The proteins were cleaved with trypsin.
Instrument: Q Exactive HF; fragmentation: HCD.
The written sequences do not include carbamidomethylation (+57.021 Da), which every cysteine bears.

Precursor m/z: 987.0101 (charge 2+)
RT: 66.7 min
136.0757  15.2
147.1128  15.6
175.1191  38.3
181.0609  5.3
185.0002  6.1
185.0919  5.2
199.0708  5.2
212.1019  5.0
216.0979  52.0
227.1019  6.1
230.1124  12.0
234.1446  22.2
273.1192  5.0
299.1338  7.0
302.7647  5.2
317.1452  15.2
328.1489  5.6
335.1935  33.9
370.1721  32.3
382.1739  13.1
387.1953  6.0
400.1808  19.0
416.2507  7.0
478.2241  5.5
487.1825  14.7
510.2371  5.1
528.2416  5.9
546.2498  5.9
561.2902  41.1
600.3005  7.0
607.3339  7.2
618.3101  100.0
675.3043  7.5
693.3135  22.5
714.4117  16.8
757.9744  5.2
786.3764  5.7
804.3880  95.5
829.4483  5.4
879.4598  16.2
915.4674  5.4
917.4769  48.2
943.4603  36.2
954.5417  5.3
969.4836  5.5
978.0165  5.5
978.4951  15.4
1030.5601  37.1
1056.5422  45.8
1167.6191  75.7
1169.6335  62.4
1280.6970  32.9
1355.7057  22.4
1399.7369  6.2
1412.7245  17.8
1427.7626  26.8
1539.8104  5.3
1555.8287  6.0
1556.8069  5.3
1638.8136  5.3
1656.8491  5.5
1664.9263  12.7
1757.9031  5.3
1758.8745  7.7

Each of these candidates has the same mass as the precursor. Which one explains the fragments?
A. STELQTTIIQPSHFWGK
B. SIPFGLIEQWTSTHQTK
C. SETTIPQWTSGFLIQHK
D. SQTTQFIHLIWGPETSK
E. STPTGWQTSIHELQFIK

Candidate D, SQTTQFIHLIWGPETSK. How many b and y ions does each candidate match? 1 for A, 1 for B, 3 for C, 25 for D and 1 for E.

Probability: 0.99
Peak annotations:
y1 147.1128
b2-NH3 199.0708
QT-H2O internal 212.1019
b2 216.0979
PE internal 227.1019
QT internal 230.1124
y2 234.1446
b3-H2O 299.1338
b3 317.1452
PET internal 328.1489
y3 335.1935
b4-H2O 400.1808
b5-H2O 528.2416
b5 546.2498
y5 561.2902
y6-H2O 600.3005
y6 618.3101
b6-H2O 675.3043
b6 693.3135
y7-H2O 786.3764
y7 804.3880
y15++ 879.4598
a8 915.4674
y8 917.4769
b8 943.4603
prec-H2O++ 978.0165
prec-NH3++ 978.4951
y9 1030.5601
b9 1056.5422
y10 1167.6191
b10 1169.6335
y11 1280.6970
b11 1355.7057
b12 1412.7245
y12 1427.7626
y13 1555.8287
b14 1638.8136
y14 1656.8491
y15 1757.9031